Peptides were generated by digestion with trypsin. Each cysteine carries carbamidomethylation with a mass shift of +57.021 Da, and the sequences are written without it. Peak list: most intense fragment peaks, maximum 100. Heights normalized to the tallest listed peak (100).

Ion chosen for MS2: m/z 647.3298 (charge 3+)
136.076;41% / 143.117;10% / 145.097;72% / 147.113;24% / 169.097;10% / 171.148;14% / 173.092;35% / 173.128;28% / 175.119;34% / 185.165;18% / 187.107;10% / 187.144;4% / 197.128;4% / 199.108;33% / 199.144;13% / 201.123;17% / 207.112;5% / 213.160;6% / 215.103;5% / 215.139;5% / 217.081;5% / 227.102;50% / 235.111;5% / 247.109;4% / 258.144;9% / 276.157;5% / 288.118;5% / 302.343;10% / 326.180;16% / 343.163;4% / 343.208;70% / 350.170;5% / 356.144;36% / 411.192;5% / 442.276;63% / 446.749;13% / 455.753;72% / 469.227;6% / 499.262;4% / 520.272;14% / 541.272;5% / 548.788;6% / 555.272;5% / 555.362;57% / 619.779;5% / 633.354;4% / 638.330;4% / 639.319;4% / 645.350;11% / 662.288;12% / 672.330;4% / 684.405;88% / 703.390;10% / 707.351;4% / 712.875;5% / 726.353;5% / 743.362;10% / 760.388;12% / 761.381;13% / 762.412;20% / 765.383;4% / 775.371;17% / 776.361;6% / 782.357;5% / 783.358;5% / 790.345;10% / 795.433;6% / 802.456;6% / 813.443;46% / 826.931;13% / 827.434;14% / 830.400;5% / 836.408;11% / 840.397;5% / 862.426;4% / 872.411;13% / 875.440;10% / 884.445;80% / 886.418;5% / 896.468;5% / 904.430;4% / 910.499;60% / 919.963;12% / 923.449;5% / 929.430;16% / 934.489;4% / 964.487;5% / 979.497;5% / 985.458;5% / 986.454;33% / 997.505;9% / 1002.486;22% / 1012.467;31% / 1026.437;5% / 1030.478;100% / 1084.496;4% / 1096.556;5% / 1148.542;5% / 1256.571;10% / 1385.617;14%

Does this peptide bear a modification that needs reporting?
None to report.

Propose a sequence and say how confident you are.
- TADEVRAEGTPEEIVPAR: high, 99%

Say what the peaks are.
a2	145.10
PA internal	169.10
b2	173.09
y1	175.12
IV-CO internal	185.17
VP internal	197.13
TP internal	199.11
IV internal	213.16
PE internal	227.10
b3	288.12
y3-NH3	326.18
y3	343.21
PEE internal	356.14
y4	442.28
y8-H2O++	446.75
y8++	455.75
PEEI internal	469.23
y5	555.36
b12-H2O++	619.78
b6	672.33
y6	684.41
y13++	712.88
b7	743.36
y14++	762.41
y7-H2O	795.43
y7	813.44
y15++	826.93
y15++ M+1	827.43
b8	872.41
y16-H2O++	875.44
y16++	884.45
y8	910.50
y17++	919.96
b9	929.43
a10	1002.49
b10-H2O	1012.47
b10	1030.48
b12	1256.57
b13	1385.62

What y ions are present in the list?
y1, y3, y4, y5, y6, y7, y8, y13, y14, y15, y16 and y17.